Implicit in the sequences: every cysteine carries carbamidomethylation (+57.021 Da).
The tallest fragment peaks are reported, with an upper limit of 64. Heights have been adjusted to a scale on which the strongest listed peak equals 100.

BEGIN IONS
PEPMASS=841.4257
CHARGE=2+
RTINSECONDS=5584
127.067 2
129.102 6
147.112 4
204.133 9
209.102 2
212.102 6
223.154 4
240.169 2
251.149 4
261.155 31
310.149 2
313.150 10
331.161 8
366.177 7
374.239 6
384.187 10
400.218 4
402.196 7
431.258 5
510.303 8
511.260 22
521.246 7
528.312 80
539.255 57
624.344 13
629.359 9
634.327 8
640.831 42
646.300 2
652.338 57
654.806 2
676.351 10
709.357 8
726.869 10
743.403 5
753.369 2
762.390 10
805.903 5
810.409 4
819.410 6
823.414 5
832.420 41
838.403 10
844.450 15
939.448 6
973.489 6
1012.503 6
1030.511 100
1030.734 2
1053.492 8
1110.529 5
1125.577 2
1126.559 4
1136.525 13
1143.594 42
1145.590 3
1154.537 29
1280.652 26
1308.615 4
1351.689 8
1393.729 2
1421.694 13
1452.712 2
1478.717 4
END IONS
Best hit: ASATAHIGETNTPGLGGK
Match confidence: firm
Modifications: none | Formula: C70H116N22O26 | Calculated monoisotopic mass: 1680.8431 Da | Intensity explained: 94% | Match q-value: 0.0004
Peak labels: 147.112 = y(1)+, 204.133 = y(2)+, 261.155 = y(3)+, 374.239 = y(4)+, 431.258 = y(5)+, 528.312 = y(6)+, 629.359 = y(7)+, 743.403 = y(8)+, 844.450 = y(9)+, 973.489 = y(10)+, 1030.511 = y(11)+, 1143.594 = y(12)+, 1280.652 = y(13)+, 640.831 = y(13)++, 1351.689 = y(14)+, 676.351 = y(14)++, 726.869 = y(15)++, 762.390 = y(16)++, 805.903 = y(17)++, 331.161 = b(4)+, 402.196 = b(5)+, 539.255 = b(6)+, 652.338 = b(7)+, 709.357 = b(8)+, 838.403 = b(9)+, 939.448 = b(10)+, 1053.492 = b(11)+, 1154.537 = b(12)+, 1308.615 = b(14)+, 654.806 = b(14)++, 1421.694 = b(15)+, 1478.717 = b(16)+, 129.102 = y(1)-H2O+, 1012.503 = y(11)-H2O+, 1125.577 = y(12)-H2O+, 1126.559 = y(12)-NH3+, 212.102 = b(3)-H2O+, 313.150 = b(4)-H2O+, 384.187 = b(5)-H2O+, 521.246 = b(6)-H2O+, 634.327 = b(7)-H2O+, 1136.525 = b(12)-H2O+, 646.300 = b(14)-NH3++, 511.260 = a(6)+, 624.344 = a(7)+, 810.409 = a(9)+, 832.420 = precursor-H2O++, 209.102 = int(AH), 223.154 = int(HI-CO), 251.149 = int(HI), 310.149 = int(TAH)

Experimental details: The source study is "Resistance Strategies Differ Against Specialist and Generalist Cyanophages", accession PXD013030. For digestion, trypsin was used. MS/MS on Q Exactive, fragmentation by HCD.